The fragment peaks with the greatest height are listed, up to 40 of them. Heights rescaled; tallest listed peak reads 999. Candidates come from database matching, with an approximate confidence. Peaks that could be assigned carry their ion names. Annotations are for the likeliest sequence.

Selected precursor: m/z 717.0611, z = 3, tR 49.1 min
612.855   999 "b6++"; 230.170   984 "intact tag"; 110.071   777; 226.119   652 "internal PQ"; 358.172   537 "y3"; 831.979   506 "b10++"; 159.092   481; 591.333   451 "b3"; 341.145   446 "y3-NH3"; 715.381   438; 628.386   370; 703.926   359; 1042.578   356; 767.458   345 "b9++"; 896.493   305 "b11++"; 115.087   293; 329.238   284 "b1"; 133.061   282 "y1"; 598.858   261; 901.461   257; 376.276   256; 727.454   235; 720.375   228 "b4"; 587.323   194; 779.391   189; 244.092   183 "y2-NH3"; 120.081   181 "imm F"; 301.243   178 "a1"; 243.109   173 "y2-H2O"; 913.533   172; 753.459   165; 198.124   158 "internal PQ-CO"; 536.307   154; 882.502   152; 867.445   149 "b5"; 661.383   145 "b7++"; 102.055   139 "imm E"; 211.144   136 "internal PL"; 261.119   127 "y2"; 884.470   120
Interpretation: (+229.16)-VFDEFK(+229.16)PLVEEPQN
P(correct): 99%
Modified residues: a TMT 6/10/11-plex tag on the N-terminus and a TMT 6/10/11-plex tag on K6
Molecular formula: C94[13C]8H155N19[15N]2O29
Intensity explained: 59%
Organism: Homo sapiens
Measured neutral mass: 2148.161 Da
Termini: one end was not made by the enzyme

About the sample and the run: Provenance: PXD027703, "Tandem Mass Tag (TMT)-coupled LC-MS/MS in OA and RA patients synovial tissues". The sample analysed here came from Homo sapiens. Protease used: trypsin. Fragmentation: HCD; instrument: Q Exactive.